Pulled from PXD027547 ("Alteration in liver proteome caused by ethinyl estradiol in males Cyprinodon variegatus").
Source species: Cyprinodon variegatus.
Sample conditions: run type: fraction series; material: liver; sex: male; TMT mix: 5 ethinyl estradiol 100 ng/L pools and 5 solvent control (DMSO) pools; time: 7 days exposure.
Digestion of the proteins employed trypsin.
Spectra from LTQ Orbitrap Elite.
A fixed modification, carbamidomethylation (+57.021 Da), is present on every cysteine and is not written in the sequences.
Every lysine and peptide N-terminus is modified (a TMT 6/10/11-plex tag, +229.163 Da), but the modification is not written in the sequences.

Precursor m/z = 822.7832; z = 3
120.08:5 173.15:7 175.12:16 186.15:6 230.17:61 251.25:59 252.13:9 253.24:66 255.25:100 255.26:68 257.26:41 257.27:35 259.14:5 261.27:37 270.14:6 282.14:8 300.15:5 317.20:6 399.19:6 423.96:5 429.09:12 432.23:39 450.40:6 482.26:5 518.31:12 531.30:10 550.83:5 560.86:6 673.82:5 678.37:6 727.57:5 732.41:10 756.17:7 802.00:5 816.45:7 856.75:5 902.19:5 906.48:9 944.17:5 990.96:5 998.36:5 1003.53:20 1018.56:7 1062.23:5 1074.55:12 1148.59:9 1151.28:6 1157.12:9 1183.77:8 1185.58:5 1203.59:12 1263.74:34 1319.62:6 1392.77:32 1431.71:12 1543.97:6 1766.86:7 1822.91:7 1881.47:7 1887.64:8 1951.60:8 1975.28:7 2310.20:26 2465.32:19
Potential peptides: {"SDVFKLDEAPATEVVMTR": 0.99}
Molecular formula: C103[13C]8H182N24[15N]2O34S
Precursor error: +1.5 ppm
Share of listed intensity explained: 34%
Residues whose order the peaks leave open: L6-D7, T12-T17
Peaks accounted for:
ion	m/z
imm. F	120.08
y1	175.12
tag ion	230.17
int(PAT-H2O)	252.13
y2-NH3	259.14
int(PAT)	270.14
b1	317.20
int(PATE)	399.19
b2	432.23
b5²⁺	518.31
b3	531.30
b4	678.37
b9²⁺	732.41
b11²⁺	816.45
y8	906.48
y9	1003.53
y10	1074.55
y11-H2O	1185.58
y11	1203.59
b7	1263.74
b8	1392.77
y13	1431.71